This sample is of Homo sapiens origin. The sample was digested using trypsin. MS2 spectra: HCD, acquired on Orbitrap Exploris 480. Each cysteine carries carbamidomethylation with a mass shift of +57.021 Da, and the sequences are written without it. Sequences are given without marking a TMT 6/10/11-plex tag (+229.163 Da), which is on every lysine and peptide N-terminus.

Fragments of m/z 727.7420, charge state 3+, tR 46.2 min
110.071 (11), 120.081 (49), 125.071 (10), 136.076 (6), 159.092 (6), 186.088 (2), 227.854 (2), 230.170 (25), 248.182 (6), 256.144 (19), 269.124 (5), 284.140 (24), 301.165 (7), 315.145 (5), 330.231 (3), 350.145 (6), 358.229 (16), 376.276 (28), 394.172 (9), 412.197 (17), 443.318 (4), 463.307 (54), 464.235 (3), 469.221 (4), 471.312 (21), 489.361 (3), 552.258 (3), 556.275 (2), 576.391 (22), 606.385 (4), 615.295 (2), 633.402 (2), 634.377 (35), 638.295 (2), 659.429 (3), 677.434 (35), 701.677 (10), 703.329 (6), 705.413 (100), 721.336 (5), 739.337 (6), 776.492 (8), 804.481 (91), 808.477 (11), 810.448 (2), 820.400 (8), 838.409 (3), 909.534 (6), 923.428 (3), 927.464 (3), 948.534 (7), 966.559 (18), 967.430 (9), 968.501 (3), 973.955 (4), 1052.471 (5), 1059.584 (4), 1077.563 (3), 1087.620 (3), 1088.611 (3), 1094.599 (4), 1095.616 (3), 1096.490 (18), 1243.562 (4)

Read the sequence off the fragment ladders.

The 3+ precursor ion, m/z 727.7420, has neutral mass 2180.204 Da.

Here is the y series, read from the C-terminus and starting from water plus a proton (19.018):
y1 376.276: +357.258 = K(+229.16)
y2 463.307: +87.031 = S
y3 576.391: +113.084 = L/I
y4 677.434: +101.043 = T
y5 808.477: +131.043 = M
y6 909.534: +101.057 = T
y7 966.559: +57.025 = G
y8 1094.599: +128.040 = Q
Going from the last y ion to the whole peptide (MH+): 1086.61 = an unassigned stretch

b series, N-terminal end first, starting from the mass of a proton (1.007):
b1 358.229: +357.222 = Q with the terminal +229.16
b2 471.312: +113.083 = L/I
b3 634.377: +163.065 = Y
b4 705.413: +71.036 = A
b5 804.481: +99.068 = V
b7 1087.620: +283.139 = a gap (could be P + W, in either order)

Sequence with mass gaps: QLYAV[283.139 Da]QGTMTLSK. Mass does not tell L from I, so L stands for either.

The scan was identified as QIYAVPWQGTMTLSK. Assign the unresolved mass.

283.139 = PW (calculated 283.132)
The whole peptide comes to 2180.207 Da, against 2180.204 measured.

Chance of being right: 0.99
Matched peaks: Y immonium 136.076 | W immonium 159.092 | internal QG 186.088 | whole tag 230.170 | internal PW-CO 256.144 | internal PW 284.140 | internal WQ 315.145 | a1 330.231 | b1 358.229 | y1 376.276 | internal PWQ 412.197 | a2 443.318 | y2 463.307 | internal PWQG 469.221 | b2 471.312 | y3 576.391 | a3 606.385 | b3 634.377 | y4-H2O 659.429 | y4 677.434 | b4 705.413 | b5 804.481 | y5 808.477 | y6 909.534 | y7-H2O 948.534 | y7 966.559 | b7 1087.620 | y8 1094.599